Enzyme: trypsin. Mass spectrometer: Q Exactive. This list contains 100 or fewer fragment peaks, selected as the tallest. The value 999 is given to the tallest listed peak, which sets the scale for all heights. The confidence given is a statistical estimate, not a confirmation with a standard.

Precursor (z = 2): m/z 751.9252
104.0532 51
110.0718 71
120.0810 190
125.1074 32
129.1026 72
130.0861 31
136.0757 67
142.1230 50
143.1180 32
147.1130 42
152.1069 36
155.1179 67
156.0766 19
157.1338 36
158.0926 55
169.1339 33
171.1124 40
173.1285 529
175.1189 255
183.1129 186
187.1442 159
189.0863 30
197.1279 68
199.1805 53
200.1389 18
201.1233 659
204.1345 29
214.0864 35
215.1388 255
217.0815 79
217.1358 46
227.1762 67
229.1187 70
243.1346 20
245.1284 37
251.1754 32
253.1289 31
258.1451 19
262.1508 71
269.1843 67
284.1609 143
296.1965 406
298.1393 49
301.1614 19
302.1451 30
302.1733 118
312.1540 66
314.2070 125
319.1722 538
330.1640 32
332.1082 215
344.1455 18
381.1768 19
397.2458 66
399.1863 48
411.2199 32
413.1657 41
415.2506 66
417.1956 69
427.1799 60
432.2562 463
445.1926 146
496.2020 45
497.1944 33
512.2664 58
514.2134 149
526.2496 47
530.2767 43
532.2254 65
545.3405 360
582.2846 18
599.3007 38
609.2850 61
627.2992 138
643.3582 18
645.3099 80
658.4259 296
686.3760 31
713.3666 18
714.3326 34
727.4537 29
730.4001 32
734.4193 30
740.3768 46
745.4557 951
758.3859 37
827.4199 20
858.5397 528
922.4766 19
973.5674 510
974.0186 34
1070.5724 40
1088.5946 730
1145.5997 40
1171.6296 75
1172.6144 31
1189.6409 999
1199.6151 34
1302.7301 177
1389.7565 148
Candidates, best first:
1. LSLTDDLSLILGSR (99%)
Formula: C65H115N17O23
Error: +0.4 ppm
Backbone bonds with an ion: 13 of 13
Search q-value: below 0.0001
Residues the ladder does not order: none
Matched peaks:
ion	m/z
internal LG-CO	143.1180
y1-NH3	158.0926
internal LG	171.1124
a2	173.1285
y1	175.1189
b2-H2O	183.1129
internal LT-CO	187.1442
internal TD-CO	189.0863
internal LT-H2O	197.1279
internal LI-CO	199.1805
b2	201.1233
internal LT	215.1388
internal TD	217.0815
internal LI	227.1762
internal DL	229.1187
internal LGS	258.1451
y2	262.1508
internal SLT-H2O	284.1609
b3-H2O	296.1965
y3-H2O	301.1614
y3-NH3	302.1451
internal SLT	302.1733
internal LTD-H2O	312.1540
b3	314.2070
y3	319.1722
internal LTD	330.1640
internal TDD	332.1082
internal DDL	344.1455
b4-H2O	397.2458
b4	415.2506
internal SLTD	417.1956
y4	432.2562
internal LTDD	445.1926
b5-H2O	512.2664
b5	530.2767
y5	545.3405
b6-H2O	627.2992
y12-NH3 2+	643.3582
b6	645.3099
y6	658.4259
y13-H2O 2+	686.3760
a7	730.4001
b7-H2O	740.3768
y7	745.4557
b7	758.3859
b8-H2O	827.4199
y8	858.5397
y9	973.5674
y10	1088.5946
y11-H2O	1171.6296
y11-NH3	1172.6144
y11	1189.6409
y12	1302.7301
y13	1389.7565